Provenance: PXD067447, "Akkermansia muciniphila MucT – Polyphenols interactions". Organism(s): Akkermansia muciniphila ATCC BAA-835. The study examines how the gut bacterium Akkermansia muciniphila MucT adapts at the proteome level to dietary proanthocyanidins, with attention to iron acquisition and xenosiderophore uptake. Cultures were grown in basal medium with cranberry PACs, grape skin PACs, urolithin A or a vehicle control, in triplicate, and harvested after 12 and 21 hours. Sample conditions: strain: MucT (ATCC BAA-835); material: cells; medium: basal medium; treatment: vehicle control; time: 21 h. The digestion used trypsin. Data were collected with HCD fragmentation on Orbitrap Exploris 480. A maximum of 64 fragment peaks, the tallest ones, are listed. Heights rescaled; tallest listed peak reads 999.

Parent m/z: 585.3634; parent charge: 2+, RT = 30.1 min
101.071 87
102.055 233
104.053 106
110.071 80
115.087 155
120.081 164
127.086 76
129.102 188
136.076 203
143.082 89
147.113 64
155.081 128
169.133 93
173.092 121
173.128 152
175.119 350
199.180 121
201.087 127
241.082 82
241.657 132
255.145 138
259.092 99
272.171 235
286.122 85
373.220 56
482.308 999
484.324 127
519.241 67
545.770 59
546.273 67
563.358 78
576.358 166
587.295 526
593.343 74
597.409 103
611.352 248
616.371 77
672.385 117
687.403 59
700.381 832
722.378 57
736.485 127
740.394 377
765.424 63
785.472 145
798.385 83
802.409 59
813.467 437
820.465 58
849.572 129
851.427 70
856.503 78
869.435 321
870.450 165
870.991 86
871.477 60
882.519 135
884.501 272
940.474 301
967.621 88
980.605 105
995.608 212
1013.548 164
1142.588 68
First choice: ATMIRLPVLR, toss-up, 50% / ATMLRLPVLR, toss-up, 50%
Observed mass: 1168.712 Da
Ions assigned for the leading candidate:
104.053  Imm-M
155.081  b2-H2O
173.092  b2
175.119  y1
286.122  b3-H2O
484.324  y4
576.358  parent-H2O^2
597.409  y5
736.485  y6-NH3
849.572  y7-NH3
882.519  b8
980.605  y8-NH3
995.608  b9
Likely also present: VRAMEILAEEEPLPR [z=3] - y2 272.171, y4 482.308, b5 587.295, y5 611.352, b6 700.381, y6 740.394, b7 813.467, y7 869.435, b8 884.501, y8 940.474, b9 1013.548, b10 1142.588